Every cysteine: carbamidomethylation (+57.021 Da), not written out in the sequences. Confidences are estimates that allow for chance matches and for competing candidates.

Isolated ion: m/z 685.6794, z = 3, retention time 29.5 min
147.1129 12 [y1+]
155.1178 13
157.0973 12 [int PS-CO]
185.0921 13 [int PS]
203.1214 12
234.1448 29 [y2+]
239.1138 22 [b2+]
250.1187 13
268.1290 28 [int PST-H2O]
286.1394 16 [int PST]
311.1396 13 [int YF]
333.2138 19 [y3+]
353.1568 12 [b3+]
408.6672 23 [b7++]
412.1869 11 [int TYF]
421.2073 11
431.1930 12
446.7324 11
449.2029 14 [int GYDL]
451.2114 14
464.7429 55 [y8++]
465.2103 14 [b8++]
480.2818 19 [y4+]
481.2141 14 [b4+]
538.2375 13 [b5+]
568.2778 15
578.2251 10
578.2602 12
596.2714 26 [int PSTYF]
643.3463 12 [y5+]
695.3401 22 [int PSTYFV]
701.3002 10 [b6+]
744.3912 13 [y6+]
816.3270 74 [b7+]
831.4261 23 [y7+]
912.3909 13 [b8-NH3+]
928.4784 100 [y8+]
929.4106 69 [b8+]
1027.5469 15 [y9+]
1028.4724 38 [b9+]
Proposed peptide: THNQGYDLVVPSTYFVSK [very strong]
Modified residues: none
Share of listed intensity explained: 86%
Bond coverage: 16 of 17
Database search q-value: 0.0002
Measured neutral mass: 2054.016 Da
Residues the ladder does not order: T1-H2

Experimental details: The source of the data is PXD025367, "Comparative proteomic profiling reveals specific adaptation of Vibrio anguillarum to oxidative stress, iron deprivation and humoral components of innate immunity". The sample is from Vibrio anguillarum. Cleaved with trypsin. Which instrument and fragmentation? Q Exactive and HCD.